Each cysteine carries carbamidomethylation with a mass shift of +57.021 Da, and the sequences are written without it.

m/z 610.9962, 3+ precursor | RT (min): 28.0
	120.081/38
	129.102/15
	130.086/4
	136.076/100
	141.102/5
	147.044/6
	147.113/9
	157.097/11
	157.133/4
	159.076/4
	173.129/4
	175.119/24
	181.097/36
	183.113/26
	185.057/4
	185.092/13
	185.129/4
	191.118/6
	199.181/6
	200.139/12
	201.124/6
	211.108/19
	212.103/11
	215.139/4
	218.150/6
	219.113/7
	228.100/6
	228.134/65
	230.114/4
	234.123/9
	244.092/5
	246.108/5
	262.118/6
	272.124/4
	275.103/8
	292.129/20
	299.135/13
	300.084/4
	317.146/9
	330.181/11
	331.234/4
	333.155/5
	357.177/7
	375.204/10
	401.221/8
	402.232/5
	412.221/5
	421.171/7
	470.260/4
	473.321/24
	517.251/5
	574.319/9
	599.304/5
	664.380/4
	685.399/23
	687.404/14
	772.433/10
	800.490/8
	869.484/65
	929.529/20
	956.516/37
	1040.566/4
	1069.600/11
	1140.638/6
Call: LNFASGTALSPSPDGLKR
Conf.: high
PTMs: none | Calculated monoisotopic mass: 1829.9636 Da | Matched intensity: 57% | Backbone bonds with an ion: 10 of 17 | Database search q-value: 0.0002 | Neutral mass: 1829.967 Da
Ion assignments:
120.08,imm(F)
157.10,internal SP-CO
157.13,internal AL-CO
159.08,internal AS
173.13,internal LS-CO
175.12,y1
183.11,internal LS-H2O
185.09,internal SP
185.13,internal AL
191.12,internal FA-CO
200.14,a2
201.12,internal LS
211.11,b2-NH3
212.10,internal GTA-H2O
219.11,internal FA
228.10,internal SGT-H2O
228.13,b2
230.11,internal GTA
234.12,internal NF-CO
246.11,internal SGT
262.12,internal NF
272.12,internal SPS
317.15,internal ASGT
333.16,internal NFA
375.20,b3
473.32,y4
685.40,y6
772.43,y7
869.48,y8
956.52,y9
1069.60,y10
1140.64,y11

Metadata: Proteins were cut into peptides with trypsin. Acquisition details: instrument Q Exactive HF, fragmentation HCD.